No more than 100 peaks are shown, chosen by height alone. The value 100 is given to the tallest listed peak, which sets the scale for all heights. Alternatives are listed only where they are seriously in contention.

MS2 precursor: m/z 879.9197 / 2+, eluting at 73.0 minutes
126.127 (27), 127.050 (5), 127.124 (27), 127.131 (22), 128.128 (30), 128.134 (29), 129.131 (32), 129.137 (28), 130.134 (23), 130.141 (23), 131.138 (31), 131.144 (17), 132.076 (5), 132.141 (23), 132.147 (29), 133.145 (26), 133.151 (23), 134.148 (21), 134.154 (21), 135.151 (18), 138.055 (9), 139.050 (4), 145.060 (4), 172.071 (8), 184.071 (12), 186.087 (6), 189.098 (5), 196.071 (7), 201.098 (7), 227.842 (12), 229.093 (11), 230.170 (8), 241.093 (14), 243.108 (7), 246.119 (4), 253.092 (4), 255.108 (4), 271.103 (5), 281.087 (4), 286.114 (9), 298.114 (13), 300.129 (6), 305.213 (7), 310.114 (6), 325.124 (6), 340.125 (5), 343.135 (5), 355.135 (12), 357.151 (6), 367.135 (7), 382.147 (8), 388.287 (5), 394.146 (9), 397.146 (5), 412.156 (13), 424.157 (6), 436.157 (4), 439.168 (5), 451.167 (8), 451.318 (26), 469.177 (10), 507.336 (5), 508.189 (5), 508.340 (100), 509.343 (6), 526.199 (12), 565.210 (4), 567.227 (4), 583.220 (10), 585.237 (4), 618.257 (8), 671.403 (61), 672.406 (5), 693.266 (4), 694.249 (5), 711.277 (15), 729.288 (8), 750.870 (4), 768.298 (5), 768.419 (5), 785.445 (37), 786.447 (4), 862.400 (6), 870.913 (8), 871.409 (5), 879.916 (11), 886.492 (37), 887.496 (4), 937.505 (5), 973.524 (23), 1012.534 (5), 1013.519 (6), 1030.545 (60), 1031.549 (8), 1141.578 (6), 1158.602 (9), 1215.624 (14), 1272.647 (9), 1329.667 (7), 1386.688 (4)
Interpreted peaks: 451.318 y1 +K(+304.21), 508.340 y2 +G, 671.403 y3 +Y, 785.445 y4 +N, 886.492 y5 +T, 973.524 y6 +S, 1030.545 y7 +G, 1158.602 y8 +Q, 1215.624 y9 +G, 1272.647 y10 +G, 1329.667 y11 +G, 1386.688 y12 +G, 750.870 y14++ +GG, 145.060 b2 +GS, 729.288 b11, 768.419 y4-NH3, 1012.534 y7-H2O, 1013.519 y7-NH3, 1141.578 y8-NH3, 184.071 b3-H2O, 241.093 b4-H2O, 298.114 b5-H2O, 355.135 b6-H2O, 412.156 b7-H2O, 469.177 b8-H2O, 526.199 b9-H2O, 583.220 b10-H2O, 711.277 b11-H2O, 768.298 b12-H2O, 870.913 precursor-H2O++, 879.916 precursor++, 172.071 int(GGG), 186.087 int(GQ), 229.093 int(GGGG), 243.108 int(GGQ), 300.129 int(GGGQ), 305.213 cleaved tag, 126.127 reporter ion, 127.124 reporter ion, 127.131 reporter ion, 128.128 reporter ion, 128.134 reporter ion, 129.131 reporter ion, 129.137 reporter ion, 130.134 reporter ion, 130.141 reporter ion, 131.138 reporter ion, 131.144 reporter ion, 132.141 reporter ion, 132.147 reporter ion, 133.145 reporter ion, 133.151 reporter ion, 134.148 reporter ion, 134.154 reporter ion, 135.151 reporter ion, 509.343 y2 M+1, 672.406 y3 M+1, 786.447 y4 M+1, 871.409 precursor-H2O++ M+1, 887.496 y5 M+1, 1031.549 y7 M+1
Candidates, best first:
  GSGGGGGGGGQGSTNYGK(+304.21) (confidence 99%)
Molecular formula: C64[13C]7H112N22[15N]2O28; Share of listed intensity explained: 83%; Cleavages seen: 14 of 17; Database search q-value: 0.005; Protein: Isoform 3 of Heterogeneous nuclear ribonucleoprotein A/B (HNRNPAB, Q99729-3)

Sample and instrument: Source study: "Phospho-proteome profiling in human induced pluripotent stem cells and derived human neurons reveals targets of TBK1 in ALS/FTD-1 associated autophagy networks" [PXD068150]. Taxon: Homo sapiens. Digestion: trypsin. Ions fragmented via HCD.